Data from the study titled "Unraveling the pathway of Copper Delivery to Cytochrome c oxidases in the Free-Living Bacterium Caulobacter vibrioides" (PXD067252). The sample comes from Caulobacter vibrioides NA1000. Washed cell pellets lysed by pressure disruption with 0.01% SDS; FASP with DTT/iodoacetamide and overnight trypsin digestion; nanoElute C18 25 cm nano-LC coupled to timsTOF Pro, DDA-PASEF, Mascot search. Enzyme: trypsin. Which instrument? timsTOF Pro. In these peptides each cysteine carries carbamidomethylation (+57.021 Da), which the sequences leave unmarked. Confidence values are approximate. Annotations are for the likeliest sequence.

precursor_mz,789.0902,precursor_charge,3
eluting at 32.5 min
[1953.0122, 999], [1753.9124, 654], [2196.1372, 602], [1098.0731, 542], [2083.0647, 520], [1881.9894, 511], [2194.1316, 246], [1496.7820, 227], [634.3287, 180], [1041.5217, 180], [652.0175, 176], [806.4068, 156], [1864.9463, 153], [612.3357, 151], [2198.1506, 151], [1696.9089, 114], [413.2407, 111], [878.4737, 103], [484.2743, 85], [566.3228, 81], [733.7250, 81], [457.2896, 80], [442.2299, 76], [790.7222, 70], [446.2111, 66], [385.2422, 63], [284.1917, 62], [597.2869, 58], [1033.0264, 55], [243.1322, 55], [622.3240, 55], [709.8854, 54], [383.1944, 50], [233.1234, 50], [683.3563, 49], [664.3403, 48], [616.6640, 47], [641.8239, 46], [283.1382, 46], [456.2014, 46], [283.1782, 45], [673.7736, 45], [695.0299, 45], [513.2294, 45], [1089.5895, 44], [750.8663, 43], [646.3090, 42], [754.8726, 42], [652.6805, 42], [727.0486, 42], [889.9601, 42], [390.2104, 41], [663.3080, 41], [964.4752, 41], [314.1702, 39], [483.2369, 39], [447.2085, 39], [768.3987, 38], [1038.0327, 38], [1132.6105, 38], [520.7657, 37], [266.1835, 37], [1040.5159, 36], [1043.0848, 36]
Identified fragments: internal LE = 243.1322 | b(3)-H2O = 266.1835 | internal PGK = 283.1782 | b(3) = 284.1917 | internal LEA = 314.1702 | a(4) = 385.2422 | b(4) = 413.2407 | internal LEAQ = 442.2299 | y(4) = 457.2896 | b(5) = 484.2743 | y(9)²⁺ = 520.7657 | b(6) = 612.3357 | y(11)²⁺ = 641.8239 | y(12)-H2O²⁺ = 683.3563 | y(7) = 806.4068 | y(19)-NH3²⁺ = 1033.0264 | y(9) = 1040.5159 | y(19)²⁺ = 1041.5217 | y(20)²⁺ = 1098.0731 | y(13) = 1496.7820 | y(15) = 1696.9089 | y(16) = 1753.9124 | y(17)-NH3 = 1864.9463 | y(17) = 1881.9894 | y(18) = 1953.0122
Sequence: AVLEAQGSILTNKYAEGYPGKR 0.99
Modified residues: none
Formula: C105H169N29O33
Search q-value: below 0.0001
Taxon: Caulobacter vibrioides
Precursor neutral mass: 2364.249 Da
Order not fixed by the main ion series: A1-V2, S8-I9, L10-T11, N12-K13, Y14-A15, E16-Y18, P19-R22